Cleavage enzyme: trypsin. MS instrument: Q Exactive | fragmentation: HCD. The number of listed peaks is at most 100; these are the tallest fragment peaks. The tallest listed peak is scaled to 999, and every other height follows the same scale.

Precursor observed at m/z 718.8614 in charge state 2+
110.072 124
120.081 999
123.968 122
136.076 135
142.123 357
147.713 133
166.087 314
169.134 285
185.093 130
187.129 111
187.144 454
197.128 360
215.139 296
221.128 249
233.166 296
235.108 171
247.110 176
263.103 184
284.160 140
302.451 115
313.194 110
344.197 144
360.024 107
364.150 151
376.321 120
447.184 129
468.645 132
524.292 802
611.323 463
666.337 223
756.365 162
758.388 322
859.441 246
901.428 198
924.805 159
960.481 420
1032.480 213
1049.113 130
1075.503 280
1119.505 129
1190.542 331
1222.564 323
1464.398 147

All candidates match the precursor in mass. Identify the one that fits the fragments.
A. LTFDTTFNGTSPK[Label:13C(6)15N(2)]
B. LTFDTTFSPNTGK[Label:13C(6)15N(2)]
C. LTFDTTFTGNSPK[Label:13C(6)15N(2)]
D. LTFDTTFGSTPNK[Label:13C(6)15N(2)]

Final answer: B, LTFDTTFSPNTGK[Label:13C(6)15N(2)].

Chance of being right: 99%
Explained peaks: 120.08 imm. F | 524.29 y5 | 611.32 y6 | 187.14 a2 | 960.48 y9 | 197.13 b2-H2O | 1222.56 y11 | 758.39 y7 | 215.14 b2 | 1075.50 y10 | 859.44 y8 | 263.10 int(FD) | 235.11 int(FS) | 364.15 int(TFD) | 344.20 b3-H2O | 185.09 int(SP) | 313.19 y3